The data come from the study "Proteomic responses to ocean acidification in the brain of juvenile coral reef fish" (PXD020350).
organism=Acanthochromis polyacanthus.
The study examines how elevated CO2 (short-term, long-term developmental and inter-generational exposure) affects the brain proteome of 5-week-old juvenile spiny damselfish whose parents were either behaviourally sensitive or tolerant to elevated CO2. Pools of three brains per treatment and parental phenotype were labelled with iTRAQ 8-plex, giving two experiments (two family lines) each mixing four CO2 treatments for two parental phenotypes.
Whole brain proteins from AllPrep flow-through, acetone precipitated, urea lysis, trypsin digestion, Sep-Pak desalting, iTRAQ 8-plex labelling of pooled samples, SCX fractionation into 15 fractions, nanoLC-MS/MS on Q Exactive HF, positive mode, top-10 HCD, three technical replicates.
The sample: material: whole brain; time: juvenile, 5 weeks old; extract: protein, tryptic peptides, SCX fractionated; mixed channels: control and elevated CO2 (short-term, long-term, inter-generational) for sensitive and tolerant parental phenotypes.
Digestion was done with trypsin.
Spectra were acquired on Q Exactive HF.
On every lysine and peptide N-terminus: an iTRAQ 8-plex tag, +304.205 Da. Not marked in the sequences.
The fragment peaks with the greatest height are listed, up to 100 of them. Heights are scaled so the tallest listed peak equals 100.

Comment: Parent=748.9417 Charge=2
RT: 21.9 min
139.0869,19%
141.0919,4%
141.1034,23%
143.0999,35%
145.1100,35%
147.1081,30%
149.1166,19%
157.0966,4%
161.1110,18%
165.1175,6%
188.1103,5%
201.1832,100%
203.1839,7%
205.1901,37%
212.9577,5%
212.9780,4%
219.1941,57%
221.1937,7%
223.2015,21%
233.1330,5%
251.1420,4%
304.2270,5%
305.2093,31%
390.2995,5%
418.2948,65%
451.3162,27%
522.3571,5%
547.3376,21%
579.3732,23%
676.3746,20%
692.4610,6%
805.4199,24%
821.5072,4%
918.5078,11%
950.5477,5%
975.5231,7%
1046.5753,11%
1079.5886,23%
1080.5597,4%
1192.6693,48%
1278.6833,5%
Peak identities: {"y1 +K": 451.32, "y2 +A": 522.36, "y3 +G": 579.37, "y4 +L": 692.46, "y5 +E": 821.51, "y6 +E": 950.55, "y7 +E": 1079.59, "b1 +I": 418.29, "b2 +E": 547.34, "b3 +E": 676.37, "b4 +E": 805.42, "b5 +L": 918.51, "b6 +G": 975.52, "b7 +A": 1046.58, "a1": 390.30, "whole tag": 305.21}
Leading candidate: IEEELGAK [confident, 99%]
Molecular formula: C52[13C]14H113N15[15N]2O21; Monoisotopic mass: 1495.8707 Da; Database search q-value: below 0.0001; Protein: phosphopyruvate hydratase (A0A3Q1GHD0); Protein positions: 436-443; Organism: Acanthochromis polyacanthus